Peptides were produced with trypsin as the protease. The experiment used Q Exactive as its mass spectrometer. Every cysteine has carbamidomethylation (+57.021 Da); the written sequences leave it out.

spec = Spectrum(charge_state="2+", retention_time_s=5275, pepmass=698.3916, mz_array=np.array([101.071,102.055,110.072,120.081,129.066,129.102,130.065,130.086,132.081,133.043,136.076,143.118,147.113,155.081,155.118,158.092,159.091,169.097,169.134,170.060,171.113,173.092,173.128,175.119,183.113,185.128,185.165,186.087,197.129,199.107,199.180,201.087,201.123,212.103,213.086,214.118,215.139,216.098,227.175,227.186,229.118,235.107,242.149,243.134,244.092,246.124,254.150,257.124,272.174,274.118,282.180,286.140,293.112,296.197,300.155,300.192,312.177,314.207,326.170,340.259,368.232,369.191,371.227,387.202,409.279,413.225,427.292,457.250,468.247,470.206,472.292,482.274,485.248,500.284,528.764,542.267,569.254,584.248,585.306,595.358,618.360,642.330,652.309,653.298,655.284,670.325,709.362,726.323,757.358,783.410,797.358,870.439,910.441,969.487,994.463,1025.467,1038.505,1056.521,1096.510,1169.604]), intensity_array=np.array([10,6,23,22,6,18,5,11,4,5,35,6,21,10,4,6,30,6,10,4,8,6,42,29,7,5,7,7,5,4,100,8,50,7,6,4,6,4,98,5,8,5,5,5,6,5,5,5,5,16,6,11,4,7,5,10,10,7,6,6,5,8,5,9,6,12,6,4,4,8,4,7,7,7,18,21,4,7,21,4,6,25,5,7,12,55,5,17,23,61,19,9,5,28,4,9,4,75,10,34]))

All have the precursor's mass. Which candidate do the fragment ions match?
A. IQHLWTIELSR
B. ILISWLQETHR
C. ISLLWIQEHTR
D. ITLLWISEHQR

Answer: B
The b and y ions that match come to 2 for A, 15 for B, 10 for C and 2 for D.

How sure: 99%
What each peak is:
- immonium Q, 101.071
- immonium E, 102.055
- immonium H, 110.072
- y1-NH3, 158.092
- immonium W, 159.091
- IS-CO internal, 173.128
- y1, 175.119
- IS-H2O internal, 183.113
- a2, 199.180
- IS internal, 201.123
- b2, 227.175
- LQ internal, 242.149
- SW-CO internal, 246.124
- SW internal, 274.118
- LIS-H2O internal, 296.197
- y2, 312.177
- LIS internal, 314.207
- b3, 340.259
- ISW-H2O internal, 369.191
- ISW internal, 387.202
- b4-H2O, 409.279
- y3, 413.225
- b4, 427.292
- y7^2+, 485.248
- LISW internal, 500.284
- y8^2+, 528.764
- y4, 542.267
- y9^2+, 585.306
- b5-H2O, 595.358
- y5-H2O, 652.309
- y5-NH3, 653.298
- y5, 670.325
- y6, 783.410
- y7, 969.487
- y8-H2O, 1038.505
- y8, 1056.521
- y9, 1169.604